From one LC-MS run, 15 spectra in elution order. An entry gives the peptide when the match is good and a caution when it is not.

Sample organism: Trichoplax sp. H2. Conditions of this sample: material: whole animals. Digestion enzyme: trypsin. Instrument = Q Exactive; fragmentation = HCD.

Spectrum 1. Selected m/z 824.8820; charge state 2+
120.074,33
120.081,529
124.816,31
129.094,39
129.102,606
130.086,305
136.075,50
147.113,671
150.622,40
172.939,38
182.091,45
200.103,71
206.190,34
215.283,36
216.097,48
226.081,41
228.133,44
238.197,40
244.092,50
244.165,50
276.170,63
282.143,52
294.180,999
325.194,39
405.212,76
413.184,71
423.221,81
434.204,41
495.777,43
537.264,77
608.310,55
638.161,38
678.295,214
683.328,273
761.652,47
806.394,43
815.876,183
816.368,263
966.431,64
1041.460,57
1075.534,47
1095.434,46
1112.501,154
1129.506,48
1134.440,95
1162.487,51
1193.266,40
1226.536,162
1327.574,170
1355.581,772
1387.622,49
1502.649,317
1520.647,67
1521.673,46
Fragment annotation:
y2	294.180
b12	1355.581
y1	147.113
y1-H2O	129.102
immonium F	120.081
b13	1502.649
y1-NH3	130.086
b6	683.328
prec-NH3++	816.368
b12++	678.295
prec-H2O++	815.876
b11	1226.536
b10	1112.501
y3	423.221
y4	537.264
y3-H2O	405.212
b4	413.184
y8	966.431
y2-H2O	276.170
b9	1041.460
int(NE)	244.092
int(NE-CO)	216.097
int(LN)	228.133
int(NE-H2O)	226.081
Peptide candidates:
- C[Pyro-carbamidomethyl]GVLNRPC[Carbamidomethyl]TANEFK 0.70
- something else 0.30

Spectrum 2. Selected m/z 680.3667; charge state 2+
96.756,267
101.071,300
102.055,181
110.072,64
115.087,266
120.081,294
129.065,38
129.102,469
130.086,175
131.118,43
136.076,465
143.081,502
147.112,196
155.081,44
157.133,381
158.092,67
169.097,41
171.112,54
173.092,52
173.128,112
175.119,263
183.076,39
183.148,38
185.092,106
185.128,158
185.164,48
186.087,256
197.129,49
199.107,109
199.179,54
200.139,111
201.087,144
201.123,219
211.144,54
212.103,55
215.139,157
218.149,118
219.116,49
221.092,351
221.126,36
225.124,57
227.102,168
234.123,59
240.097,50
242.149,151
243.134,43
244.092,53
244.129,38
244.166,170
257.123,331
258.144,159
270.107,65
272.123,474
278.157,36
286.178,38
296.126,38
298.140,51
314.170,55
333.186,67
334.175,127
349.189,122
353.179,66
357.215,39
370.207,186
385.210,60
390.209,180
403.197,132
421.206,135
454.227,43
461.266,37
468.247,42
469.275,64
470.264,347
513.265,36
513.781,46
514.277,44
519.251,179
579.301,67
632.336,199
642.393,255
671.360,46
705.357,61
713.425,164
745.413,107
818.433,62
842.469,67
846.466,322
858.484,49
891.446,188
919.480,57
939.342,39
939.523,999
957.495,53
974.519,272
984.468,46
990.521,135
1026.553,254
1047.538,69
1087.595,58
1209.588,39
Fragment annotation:
b2	143.081
b3	272.123
y7	846.466
immonium Q	101.071
y8	974.519
a2	115.087
y1	175.119
y5	632.336
immonium E	102.055
y3	390.209
y4	519.251
y6	745.413
y1-NH3	158.092
b4	385.210
y9	1087.595
int(AEL)	314.170
y8-NH3	957.495
prec-NH3++	671.360
a4	357.215
a3	244.129
b5	513.265
Peptide candidates:
- AAELQTLLETNR picked at isotope +1 0.99
Likely also present: YGLSPEAPVLSAR (2+), giving b2 221.092, y3 333.186, b3 334.175, b4 421.206, y6 642.393, y7 713.425, y8 842.469, y9 939.523, y10 1026.553

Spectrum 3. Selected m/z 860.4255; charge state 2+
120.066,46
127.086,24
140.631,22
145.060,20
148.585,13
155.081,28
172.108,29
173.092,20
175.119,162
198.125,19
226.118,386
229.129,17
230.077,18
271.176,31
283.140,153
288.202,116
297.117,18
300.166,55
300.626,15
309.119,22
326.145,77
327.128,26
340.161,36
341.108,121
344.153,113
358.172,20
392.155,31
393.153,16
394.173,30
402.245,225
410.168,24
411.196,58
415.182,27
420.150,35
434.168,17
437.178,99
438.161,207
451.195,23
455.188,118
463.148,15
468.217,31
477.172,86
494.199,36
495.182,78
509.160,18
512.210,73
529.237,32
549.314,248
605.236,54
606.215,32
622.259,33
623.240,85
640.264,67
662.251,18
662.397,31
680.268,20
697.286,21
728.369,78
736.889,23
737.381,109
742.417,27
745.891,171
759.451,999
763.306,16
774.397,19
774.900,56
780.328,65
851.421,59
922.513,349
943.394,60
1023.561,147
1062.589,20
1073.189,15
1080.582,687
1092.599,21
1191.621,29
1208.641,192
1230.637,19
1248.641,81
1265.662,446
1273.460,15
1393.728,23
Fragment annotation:
y6	759.451
y9	1080.582
y11	1265.662
int(PQ)	226.118
y7	922.513
y4	549.314
y3	402.245
b5-NH3	438.161
y10	1208.641
y13++	745.891
y1	175.119
int(GPQ)	283.140
y8	1023.561
b5	455.188
y2	288.202
y13-NH3++	737.381
b5-H2O	437.178
b7-NH3	623.240
y11-NH3	1248.641
b6-NH3	495.182
b6	512.210
b7	640.264
b9-H2O	780.328
b10-H2O	943.394
prec-H2O++	851.421
int(PQGQ)	411.196
b6-H2O	494.199
int(GGPQ)	340.161
b7-H2O	622.259
int(PQGQG)	468.217
y5	662.397
y2-NH3	271.176
y10-NH3	1191.621
int(GP)	155.081
y6-NH3	742.417
b4	327.128
int(GP-CO)	127.086
y13-H2O++	736.889
y12	1393.728
b4-H2O	309.119
b8	697.286
b8-NH3	680.268
a2	145.060
y14++	774.397
int(PQ-CO)	198.125
b3	230.077
Peptide candidates:
- N[Deamidated]GGPQGQGTYPIFNLR 0.98

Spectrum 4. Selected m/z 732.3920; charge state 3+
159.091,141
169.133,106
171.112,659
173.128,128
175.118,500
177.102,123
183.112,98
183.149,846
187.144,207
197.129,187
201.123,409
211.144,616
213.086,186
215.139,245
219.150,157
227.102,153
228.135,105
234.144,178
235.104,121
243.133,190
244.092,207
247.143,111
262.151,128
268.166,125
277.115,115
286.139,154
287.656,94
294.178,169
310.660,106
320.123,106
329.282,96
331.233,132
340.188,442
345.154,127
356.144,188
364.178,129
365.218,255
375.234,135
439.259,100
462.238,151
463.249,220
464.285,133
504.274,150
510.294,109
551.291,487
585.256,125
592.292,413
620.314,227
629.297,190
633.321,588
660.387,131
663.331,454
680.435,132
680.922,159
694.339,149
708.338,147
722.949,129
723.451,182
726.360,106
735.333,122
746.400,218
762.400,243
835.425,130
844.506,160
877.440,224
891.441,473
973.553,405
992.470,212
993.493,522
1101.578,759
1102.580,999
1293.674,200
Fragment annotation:
y11 isotope	1102.580
y11	1101.578
b10	993.493
y11++	551.291
y9	891.441
y7	663.331
int(PLE)	340.188
y6	592.292
b4-H2O	365.218
b2	215.139
y8	762.400
y5	463.249
a2	187.144
b6	629.297
b2-H2O	197.129
y2	234.144
int(PPV)	294.178
b7-H2O	708.338
int(PPVAV)	464.285
b3-H2O	268.166
int(PLEVA)	510.294
Peptide candidates:
- LTAPDMPPVAVPLEVAEGATSK picked at isotope +2 0.99

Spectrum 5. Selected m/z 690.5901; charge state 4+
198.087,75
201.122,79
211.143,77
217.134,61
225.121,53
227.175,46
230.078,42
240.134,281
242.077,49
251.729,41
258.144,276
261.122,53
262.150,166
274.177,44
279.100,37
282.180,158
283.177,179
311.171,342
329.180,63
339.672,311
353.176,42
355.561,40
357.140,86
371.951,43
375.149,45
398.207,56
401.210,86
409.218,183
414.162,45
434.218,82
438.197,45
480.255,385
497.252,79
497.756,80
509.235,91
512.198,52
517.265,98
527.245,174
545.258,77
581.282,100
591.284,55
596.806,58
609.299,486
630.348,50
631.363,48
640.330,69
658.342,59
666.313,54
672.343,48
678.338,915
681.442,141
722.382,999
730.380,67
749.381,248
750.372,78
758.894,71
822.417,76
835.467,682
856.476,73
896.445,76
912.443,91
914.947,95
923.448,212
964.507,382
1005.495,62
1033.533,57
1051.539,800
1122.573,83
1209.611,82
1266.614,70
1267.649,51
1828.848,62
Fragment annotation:
y5	678.338
y5++	339.672
int(GSL-H2O)	240.134
int(GSL)	258.144
y6	749.381
b19++	923.448
y4	581.282
b19-NH3++	914.947
y7	912.443
b11+++	401.210
y3	434.218
b17++	822.417
y24++	1266.614
int(SLGA)	329.180
b19-NH3	1828.848
Peptide candidates:
- KPSADKSQPYVGSLGAGSDYAPFMQR picked at isotope +2 0.90

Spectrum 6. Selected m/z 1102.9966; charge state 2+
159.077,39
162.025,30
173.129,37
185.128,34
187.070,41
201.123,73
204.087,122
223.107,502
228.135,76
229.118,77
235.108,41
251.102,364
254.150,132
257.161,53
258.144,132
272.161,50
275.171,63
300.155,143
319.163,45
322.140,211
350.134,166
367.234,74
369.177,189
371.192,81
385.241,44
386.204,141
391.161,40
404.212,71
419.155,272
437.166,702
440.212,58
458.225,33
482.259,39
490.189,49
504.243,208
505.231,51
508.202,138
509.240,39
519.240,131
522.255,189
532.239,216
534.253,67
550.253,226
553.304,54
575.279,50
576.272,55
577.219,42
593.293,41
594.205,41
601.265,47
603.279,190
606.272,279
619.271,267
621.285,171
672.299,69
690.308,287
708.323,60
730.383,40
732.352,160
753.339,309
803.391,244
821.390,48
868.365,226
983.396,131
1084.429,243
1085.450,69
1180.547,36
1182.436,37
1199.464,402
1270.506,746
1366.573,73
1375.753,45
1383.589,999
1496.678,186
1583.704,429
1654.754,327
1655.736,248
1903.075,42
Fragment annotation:
y12	1383.589
y11	1270.506
b4	437.166
a2	223.107
y14	1583.704
y10	1199.464
b2	251.102
y15	1654.754
y6	753.339
b7-H2O	690.308
y5	606.272
b4-H2O	419.155
b8-H2O	803.391
y9	1084.429
y7	868.365
b5	550.253
b5-H2O	532.239
b3	322.140
b6-H2O	603.279
a5	522.255
y13	1496.678
b6	621.285
int(YAD)	350.134
int(ADI)	300.155
y3-H2O	386.204
int(IAS-H2O)	254.150
y2-NH3	258.144
y8	983.396
y4	519.240
int(ADIA)	371.192
int(DI)	229.118
y12-NH3	1366.573
int(SI)	201.123
y3	404.212
y2	275.171
b7	708.323
y2-H2O	257.161
int(IAS)	272.161
int(IASI)	385.241
int(YA)	235.108
a6	593.293
int(AD)	187.070
int(AS)	159.077
int(SI-CO)	173.129
y10-NH3	1182.436
int(IA)	185.128
Peptide candidates:
- SYADIASILADTDDFSDEQK picked at isotope +1 0.99

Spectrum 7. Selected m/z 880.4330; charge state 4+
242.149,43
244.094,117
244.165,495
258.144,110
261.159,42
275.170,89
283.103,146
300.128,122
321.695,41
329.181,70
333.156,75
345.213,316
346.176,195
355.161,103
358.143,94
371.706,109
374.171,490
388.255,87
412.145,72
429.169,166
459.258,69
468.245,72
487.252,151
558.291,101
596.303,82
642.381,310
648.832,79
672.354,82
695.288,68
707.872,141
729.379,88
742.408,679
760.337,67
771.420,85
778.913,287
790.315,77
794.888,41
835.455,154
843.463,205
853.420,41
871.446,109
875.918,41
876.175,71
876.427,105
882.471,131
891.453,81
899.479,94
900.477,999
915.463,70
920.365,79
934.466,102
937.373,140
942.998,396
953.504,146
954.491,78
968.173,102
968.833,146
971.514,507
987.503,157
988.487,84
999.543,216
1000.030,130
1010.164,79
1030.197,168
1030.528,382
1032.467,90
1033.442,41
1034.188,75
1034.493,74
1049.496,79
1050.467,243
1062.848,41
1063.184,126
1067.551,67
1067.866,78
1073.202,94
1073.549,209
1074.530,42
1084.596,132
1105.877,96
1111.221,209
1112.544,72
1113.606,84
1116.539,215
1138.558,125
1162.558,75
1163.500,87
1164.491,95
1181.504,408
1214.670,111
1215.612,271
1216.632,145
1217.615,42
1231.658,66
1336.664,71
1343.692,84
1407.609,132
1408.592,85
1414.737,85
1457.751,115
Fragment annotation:
y8	900.477
y2	244.165
y18++	942.998
y28+++	1030.528
y3	345.213
y6	642.381
y15++	778.913
y11	1215.612
y19++	999.543
y10	1116.539
y29+++	1073.549
b4	429.169
y9	987.503
y16++	835.455
b3-NH3	283.103
y13++	707.872
y8-H2O	882.471
b3	300.128
int(NE)	244.094
int(EK)	258.144
y24+++	871.446
prec-NH3++++ 2nd isotope	876.427
y17++	899.479
b10	1163.500
y7	771.420
y13	1414.737
y12	1343.692
y21++	1113.606
y12++	672.354
b4-NH3	412.145
prec-NH3++++ isotope	876.175
int(LSQ)	329.181
b12-H2O++	695.288
int(QL)	242.149
prec-NH3++++	875.918
y6++	321.695
Peptide candidates:
- NANEGEYQEKEN[Deamidated]LLSQLAAAKVESEEPTVTPK picked at isotope +1 0.60
- NANEGEYQEKENLLSQLAAAKVESEEPTVTPK picked at isotope +2 0.20
- NANEGEYQ[Deamidated]EKENLLSQLAAAKVESEEPTVTPK picked at isotope +1 0.05

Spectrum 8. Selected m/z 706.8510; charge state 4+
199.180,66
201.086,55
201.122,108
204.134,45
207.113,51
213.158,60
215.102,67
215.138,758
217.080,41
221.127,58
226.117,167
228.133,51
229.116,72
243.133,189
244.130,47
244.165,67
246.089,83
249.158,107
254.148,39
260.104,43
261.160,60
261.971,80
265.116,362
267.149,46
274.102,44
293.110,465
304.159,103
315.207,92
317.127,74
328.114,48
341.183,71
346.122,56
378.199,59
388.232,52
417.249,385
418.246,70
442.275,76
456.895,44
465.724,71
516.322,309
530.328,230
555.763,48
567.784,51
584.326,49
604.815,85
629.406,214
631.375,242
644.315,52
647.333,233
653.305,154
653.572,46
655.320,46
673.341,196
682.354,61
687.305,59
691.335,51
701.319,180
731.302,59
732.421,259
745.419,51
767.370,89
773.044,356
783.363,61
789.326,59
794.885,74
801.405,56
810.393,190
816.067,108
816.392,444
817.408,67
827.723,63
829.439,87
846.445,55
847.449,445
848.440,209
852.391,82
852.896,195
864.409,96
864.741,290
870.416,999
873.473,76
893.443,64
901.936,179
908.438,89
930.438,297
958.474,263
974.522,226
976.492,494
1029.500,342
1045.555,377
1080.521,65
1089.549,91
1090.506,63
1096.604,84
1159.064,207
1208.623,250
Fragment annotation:
y22+++	870.416
b2	215.138
y3	417.249
y9	1045.555
y20+++	773.044
y4	516.322
y16++	958.474
y10	1208.623
y8	974.522
y5	629.406
y20++	1159.064
y11++	673.341
y14++ isotope	852.896
y15++	901.936
y21+++	816.067
y5++	315.207
b8	908.438
y10++	604.815
y14++	852.391
y7	873.473
y13++	794.885
b3	378.199
int(TED)	346.122
int(TED-H2O)	328.114
int(SAD)	274.102
Peptide candidates:
- TLYESADKLVDENHYATEDIVNRK picked at isotope +1 0.99

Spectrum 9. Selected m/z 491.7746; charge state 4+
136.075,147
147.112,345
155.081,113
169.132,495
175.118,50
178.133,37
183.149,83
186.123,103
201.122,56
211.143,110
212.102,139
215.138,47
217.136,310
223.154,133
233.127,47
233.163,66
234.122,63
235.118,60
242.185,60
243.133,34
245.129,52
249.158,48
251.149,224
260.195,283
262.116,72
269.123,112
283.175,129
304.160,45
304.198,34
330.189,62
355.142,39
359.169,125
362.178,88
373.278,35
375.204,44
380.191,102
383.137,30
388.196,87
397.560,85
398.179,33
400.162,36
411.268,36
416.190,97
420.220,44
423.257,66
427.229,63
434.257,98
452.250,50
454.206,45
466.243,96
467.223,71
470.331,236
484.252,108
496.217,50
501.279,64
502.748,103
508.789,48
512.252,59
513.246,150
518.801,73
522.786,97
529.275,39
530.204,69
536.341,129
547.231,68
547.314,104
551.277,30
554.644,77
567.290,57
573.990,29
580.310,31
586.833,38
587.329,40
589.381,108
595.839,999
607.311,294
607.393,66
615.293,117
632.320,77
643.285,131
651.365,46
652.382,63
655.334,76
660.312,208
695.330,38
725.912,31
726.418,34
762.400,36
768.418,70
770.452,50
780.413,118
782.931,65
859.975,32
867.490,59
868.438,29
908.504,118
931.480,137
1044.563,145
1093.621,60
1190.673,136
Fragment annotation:
y10++	595.839
y1	147.112
a2	217.136
y2	260.195
b6	660.312
b5	513.246
immonium Y	136.075
int(PN)	212.102
y10	1190.673
b6-NH3	643.285
y4	536.341
int(PGK)	283.175
int(PNF)	359.169
y6	780.413
y7	908.504
int(GP)	155.081
int(GPN)	269.123
int(IP)	211.143
y9++	547.314
int(GK)	186.123
int(GPNF)	416.190
y10+++	397.560
int(IP-CO)	183.149
y14+++	554.644
a6	632.320
int(PGKKED)	655.334
y8++	518.801
int(NF)	262.116
y3	423.257
y13++	782.931
int(NF-CO)	234.122
y11++	652.382
y2-H2O	242.185
y9	1093.621
b2	245.129
b5-NH3	496.217
y5	651.365
y10-NH3++	587.329
y10-H2O++	586.833
y6-H2O	762.400
int(MGPN)	400.162
int(PGKK)	411.268
y12++ isotope	726.418
y15++	859.975
y12++	725.912
Peptide candidates:
- IMGPNFIPGKKEDLYLK picked at isotope +1 0.99

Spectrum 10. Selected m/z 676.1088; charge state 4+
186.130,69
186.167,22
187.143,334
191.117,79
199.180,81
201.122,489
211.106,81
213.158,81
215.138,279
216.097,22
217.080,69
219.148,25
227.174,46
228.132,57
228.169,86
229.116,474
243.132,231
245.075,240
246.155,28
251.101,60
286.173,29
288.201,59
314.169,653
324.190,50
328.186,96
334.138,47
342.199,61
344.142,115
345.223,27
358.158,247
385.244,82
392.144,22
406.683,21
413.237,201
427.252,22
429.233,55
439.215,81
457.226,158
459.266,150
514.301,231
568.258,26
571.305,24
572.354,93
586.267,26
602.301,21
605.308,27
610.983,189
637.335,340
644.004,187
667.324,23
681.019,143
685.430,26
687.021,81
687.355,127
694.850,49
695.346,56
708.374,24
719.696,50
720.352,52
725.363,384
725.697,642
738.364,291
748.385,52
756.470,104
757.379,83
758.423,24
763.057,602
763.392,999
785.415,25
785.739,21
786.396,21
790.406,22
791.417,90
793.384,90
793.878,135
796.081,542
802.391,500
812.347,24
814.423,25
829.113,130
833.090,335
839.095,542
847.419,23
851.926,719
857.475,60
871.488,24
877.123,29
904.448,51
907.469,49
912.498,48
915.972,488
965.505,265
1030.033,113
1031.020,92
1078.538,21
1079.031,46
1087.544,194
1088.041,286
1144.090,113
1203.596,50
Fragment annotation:
y20+++ isotope	763.392
y15++	851.926
b3	314.169
y19+++ isotope	725.697
y20+++	763.057
y21+++	796.081
y22+++	839.095
y14++	802.391
int(EV-CO)	201.122
y16++	915.972
int(EV)	229.116
y19+++	725.363
y11++	637.335
y13++	738.364
y19++ isotope	1088.041
int(LE-CO)	215.138
y17++	965.505
int(LDE)	358.158
int(DE)	245.075
int(LE)	243.132
y9++	514.301
b4	413.237
y19++	1087.544
y16+++	610.983
y17+++	644.004
int(EVLD)	457.226
y4	459.266
y14-NH3++	793.878
y18+++ isotope	687.355
int(DEV)	344.142
y18++	1030.033
y20++	1144.090
y7	756.470
int(VLD)	328.186
y5	572.354
y14-H2O++	793.384
int(VK)	228.169
a4	385.244
int(LI-CO)	199.180
int(EV-H2O)	211.106
int(VL)	213.158
y18+++	687.021
int(DE-CO)	217.080
int(LEV)	342.199
int(VQ)	228.132
y12++ isotope	695.346
int(LEV-H2O)	324.190
y12++	694.850
y16-NH3++	907.469
y19-NH3++	1079.031
int(LI)	227.174
a3	286.173
y2	246.155
y3	345.223
y6	685.430
y8	871.488
int(QS)	216.097
y19-H2O++	1078.538
Peptide candidates:
- ALEVLDEVKVQSDMDRDALINVAR picked at isotope +2 0.99

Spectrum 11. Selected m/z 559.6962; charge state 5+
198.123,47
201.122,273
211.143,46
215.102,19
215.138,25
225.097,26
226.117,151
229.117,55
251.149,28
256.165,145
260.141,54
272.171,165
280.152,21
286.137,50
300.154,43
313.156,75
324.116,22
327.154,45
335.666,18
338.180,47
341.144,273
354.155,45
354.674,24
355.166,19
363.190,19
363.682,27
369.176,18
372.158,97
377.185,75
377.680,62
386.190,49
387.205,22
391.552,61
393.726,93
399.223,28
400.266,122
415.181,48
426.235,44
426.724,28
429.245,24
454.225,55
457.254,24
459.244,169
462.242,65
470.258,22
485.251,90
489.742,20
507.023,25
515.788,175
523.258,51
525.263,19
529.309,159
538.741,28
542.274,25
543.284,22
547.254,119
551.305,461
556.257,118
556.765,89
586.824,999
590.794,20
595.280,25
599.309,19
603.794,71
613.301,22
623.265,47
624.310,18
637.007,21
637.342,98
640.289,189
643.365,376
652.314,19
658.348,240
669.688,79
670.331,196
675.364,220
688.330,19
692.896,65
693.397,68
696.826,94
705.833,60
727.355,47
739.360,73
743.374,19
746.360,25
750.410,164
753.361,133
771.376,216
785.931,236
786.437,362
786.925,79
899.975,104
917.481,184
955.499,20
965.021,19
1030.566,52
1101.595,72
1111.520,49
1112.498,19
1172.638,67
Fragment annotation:
y10++	586.824
y9++	551.305
y11++	643.365
y6	786.437
int(DI-CO)	201.122
int(PQD)	341.144
y5	658.348
y14++	785.931
y18+++	675.364
b7	771.376
b6	670.331
int(PQDIAD)	640.289
y7	917.481
y8++	515.788
y7++	459.244
y2	272.171
y13++	750.410
y4	529.309
int(PQ)	226.117
int(IAA)	256.165
b7-H2O	753.361
y3	400.266
b10-H2O++	547.254
b10++	556.257
y16++	899.975
b13-H2O++	696.826
y6++	393.726
b4	485.251
b7-H2O++	377.185
y9	1101.595
b11-H2O++	603.794
y12++ isotope	693.397
y10	1172.638
y12++	692.896
b7-NH3++	377.680
y10+++	391.552
b13++	705.833
int(DI)	229.117
int(PQDI)	454.225
int(MK)	260.141
y8	1030.566
int(ADV)	286.137
b7++	386.190
b10	1111.520
int(DIAD)	415.181
int(SHL)	338.180
int(PQ-CO)	198.123
b6-NH3++	327.154
b3-H2O	354.155
int(DIA)	300.154
int(HL)	251.149
int(IADV)	399.223
int(SH)	225.097
b14-H2O++	746.360
b5	542.274
a4	457.254
y11+++	429.245
int(AALM)	387.205
b9-H2O++	489.742
y17-NH3++	955.499
b6-H2O	652.314
int(DV)	215.102
int(PQDIA)	525.263
b6++	335.666
Peptide candidates:
- FSHLGQTPQDIADVIAALMKEEKPR 0.75
- something else 0.25

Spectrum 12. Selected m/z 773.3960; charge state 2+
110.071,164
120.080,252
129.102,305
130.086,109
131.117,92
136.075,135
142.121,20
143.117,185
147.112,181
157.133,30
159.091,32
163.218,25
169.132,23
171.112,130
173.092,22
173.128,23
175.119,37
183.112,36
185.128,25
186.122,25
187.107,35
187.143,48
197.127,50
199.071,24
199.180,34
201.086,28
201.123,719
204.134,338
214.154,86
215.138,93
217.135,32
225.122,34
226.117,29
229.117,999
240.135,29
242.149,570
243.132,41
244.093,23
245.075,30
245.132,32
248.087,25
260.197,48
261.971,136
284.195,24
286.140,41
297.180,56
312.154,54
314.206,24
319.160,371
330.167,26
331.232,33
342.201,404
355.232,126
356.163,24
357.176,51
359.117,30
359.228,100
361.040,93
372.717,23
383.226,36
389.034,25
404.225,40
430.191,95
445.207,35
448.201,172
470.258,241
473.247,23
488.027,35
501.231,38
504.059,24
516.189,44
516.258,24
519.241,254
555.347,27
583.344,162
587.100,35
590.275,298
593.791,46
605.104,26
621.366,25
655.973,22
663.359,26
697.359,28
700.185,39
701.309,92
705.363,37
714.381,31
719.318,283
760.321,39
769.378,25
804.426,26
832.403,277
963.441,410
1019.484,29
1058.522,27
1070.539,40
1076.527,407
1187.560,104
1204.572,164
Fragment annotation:
b2	229.117
a2	201.123
int(LQ)	242.149
y9	963.441
y10	1076.527
b3	342.201
y3	319.160
y2	204.134
y1-H2O	129.102
y6	590.275
y7	719.318
y8	832.403
y5	519.241
b4	470.258
y1	147.112
y4	448.201
y11	1204.572
b5	583.344
int(LLQ)	355.232
y1-NH3	130.086
y11-NH3	1187.560
y4-H2O	430.191
int(IE-CO)	215.138
y7-H2O	701.309
int(LQ-CO)	214.154
y11-H2O++	593.791
int(IE)	243.132
y5-H2O	501.231
y2-NH3	187.107
int(MIEA)	445.207
int(IE-H2O)	225.122
int(LM-CO)	217.135
int(LM)	245.132
b6	714.381
int(EN[Deamidated])	245.075
b6-NH3	697.359
int(EA)	201.086
a5	555.347
y10-H2O	1058.522
y2-H2O	186.122
a3	314.206
int(EA-CO)	173.092
Peptide candidates:
- DLLQLMIEAAEN[Deamidated]GK 0.99

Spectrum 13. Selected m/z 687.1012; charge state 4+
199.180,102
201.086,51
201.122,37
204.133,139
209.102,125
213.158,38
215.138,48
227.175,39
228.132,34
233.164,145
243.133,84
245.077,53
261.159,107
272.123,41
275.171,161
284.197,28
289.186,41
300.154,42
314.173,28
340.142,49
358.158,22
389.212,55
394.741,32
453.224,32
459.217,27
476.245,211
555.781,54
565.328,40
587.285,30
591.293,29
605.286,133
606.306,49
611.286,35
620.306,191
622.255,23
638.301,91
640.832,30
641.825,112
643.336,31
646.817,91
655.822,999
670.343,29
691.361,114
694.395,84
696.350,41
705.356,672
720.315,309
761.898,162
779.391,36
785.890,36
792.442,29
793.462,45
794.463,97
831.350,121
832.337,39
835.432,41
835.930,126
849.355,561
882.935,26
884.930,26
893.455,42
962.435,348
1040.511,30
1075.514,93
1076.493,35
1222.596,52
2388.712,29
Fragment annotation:
b12++	655.822
b13++	705.356
y8	849.355
y9	962.435
y7	720.315
y5	476.245
b11++	620.306
b14++	761.898
y3	275.171
int(IF-CO)	233.164
y2	204.133
y6	605.286
b15++ isotope	835.930
b2	209.102
y8-H2O	831.350
int(IF)	261.159
int(LI-CO)	199.180
y10	1075.514
b12-H2O++	646.817
int(IE)	243.133
y4	389.212
b10++	555.781
int(ED)	245.077
y11	1222.596
int(AE)	201.086
b3	340.142
int(IE-CO)	215.138
int(DIA)	300.154
int(AEA)	272.123
b15++	835.432
b13-H2O++	696.350
int(LI)	227.175
int(VI)	213.158
b4	453.224
int(AVI)	284.197
y5-NH3	459.217
int(EDI)	358.158
Peptide candidates:
- AHMLKTEDIAEAVIFLIEDESNAGK picked at isotope +1 0.99

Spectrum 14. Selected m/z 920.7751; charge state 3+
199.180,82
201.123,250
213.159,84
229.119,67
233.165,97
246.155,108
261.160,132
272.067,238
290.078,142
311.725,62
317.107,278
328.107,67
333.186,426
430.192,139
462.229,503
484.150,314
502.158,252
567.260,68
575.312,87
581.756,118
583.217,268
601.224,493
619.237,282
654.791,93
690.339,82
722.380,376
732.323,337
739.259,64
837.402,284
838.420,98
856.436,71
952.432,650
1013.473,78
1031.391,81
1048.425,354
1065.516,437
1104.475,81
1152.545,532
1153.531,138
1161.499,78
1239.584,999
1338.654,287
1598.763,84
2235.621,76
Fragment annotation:
y11	1239.584
y8	952.432
y10	1152.545
y4	462.229
b5-H2O	601.224
y9	1065.516
y3	333.186
y6	722.380
b9	1048.425
b6	732.323
y12	1338.654
y7	837.402
b5	619.237
int(SND)	317.107
b4-H2O	502.158
int(TV)	201.123
b2-H2O	272.067
b2	290.078
int(ISND)	430.192
int(IF)	261.160
y2	246.155
int(IF-CO)	233.165
y5	575.312
int(VI)	213.159
b9-NH3	1031.391
b10	1161.499
y15++	856.436
int(DI)	229.119
Peptide candidates:
- EC[Carbamidomethyl]ETVISNDIFLVSSLDDFIESAR picked at isotope +1 0.99

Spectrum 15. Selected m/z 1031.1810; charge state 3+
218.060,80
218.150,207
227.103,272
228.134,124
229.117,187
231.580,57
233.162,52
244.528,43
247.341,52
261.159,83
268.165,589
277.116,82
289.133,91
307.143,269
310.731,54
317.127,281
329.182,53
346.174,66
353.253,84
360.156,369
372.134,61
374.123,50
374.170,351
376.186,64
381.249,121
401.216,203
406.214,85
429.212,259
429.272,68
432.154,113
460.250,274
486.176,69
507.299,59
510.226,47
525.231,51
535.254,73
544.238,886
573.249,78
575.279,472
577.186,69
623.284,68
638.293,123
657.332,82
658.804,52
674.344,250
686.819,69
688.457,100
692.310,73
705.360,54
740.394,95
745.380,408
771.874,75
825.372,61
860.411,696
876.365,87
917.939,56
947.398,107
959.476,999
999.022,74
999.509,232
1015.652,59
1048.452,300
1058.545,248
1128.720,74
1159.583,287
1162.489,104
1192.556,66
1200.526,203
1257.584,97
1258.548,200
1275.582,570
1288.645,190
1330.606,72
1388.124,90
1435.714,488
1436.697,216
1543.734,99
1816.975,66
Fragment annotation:
y9	959.476
y8	860.411
int(PVA)	268.165
b11	1275.582
y13	1435.714
y5	575.279
y7	745.380
b9	1048.452
y11	1159.583
y4	460.250
y6	674.344
y10	1058.545
y2	218.150
b11-NH3	1258.548
y12	1288.645
b2	228.134
int(LPVA)	381.249
b8	947.398
b10	1162.489
b11-H2O	1257.584
b7	876.365
int(IF)	261.159
int(FE)	277.116
int(NPNC[Carbamidomethyl])	486.176
int(PNC[Carbamidomethyl])	372.134
y3-NH3	329.182
int(IF-CO)	233.162
Peptide candidates:
- LNPNC[Carbamidomethyl]NYATNLPVAIFETVVDAVDNQAK picked at isotope +1 0.99